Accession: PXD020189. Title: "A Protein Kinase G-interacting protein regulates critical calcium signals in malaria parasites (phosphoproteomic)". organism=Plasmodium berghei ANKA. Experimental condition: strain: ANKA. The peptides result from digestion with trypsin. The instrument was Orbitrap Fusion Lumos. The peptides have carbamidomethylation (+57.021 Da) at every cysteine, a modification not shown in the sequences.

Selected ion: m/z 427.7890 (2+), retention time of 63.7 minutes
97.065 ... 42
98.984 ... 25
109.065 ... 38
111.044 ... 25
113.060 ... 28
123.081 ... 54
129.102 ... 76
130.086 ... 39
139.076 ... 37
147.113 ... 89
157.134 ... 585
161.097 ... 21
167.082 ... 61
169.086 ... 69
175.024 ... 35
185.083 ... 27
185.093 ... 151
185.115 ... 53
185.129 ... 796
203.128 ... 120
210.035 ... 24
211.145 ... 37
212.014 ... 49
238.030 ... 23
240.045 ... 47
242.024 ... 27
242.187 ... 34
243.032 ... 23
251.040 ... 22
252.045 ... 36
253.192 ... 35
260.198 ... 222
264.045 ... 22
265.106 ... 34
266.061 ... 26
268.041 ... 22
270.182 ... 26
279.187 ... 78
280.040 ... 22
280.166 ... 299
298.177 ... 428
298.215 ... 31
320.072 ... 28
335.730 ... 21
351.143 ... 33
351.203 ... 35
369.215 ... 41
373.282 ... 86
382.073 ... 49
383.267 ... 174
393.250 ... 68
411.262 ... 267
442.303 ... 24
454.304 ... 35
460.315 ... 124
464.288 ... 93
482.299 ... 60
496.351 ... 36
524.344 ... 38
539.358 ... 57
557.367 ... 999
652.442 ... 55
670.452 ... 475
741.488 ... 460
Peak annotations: 147.113 [y1+]; 260.198 [y2+]; 373.282 [y3+]; 460.315 [y4+]; 557.367 [y5+]; 279.187 [y5++]; 670.452 [y6+]; 335.730 [y6++]; 741.488 [y7+]; 185.129 [b2+]; 298.215 [b3+]; 482.299 [b5+]; 129.102 [y1-H2O+]; 130.086 [y1-NH3+]; 242.187 [y2-H2O+]; 442.303 [y4-H2O+]; 539.358 [y5-H2O+]; 270.182 [y5-H2O++]; 652.442 [y6-H2O+]; 464.288 [b5-H2O+]; 157.134 [a2+]; 454.304 [a5+]; 167.082 [int PS-H2O]; 185.093 [int PS]; 211.145 [int LP]; 280.166 [int LPS-H2O]; 298.177 [int LPS]; 369.215 [int ALPS]; 411.262 [int LPSI]
Leading candidate: IALPSILK
Certainty: secure
Close rivals: none in contention
Mods: none
Elemental formula: C41H75N9O10
Calculated monoisotopic mass: 853.5637 Da
Precursor error: -0.3 ppm
Explained intensity: 80%
Backbone bonds with an ion: 7 of 7
Source protein: ATP-dependent 6-phosphofructokinase, putative (PBANKA_0919900, A0A509AK36)
Residues: 22-29
Order not fixed by the main ion series: none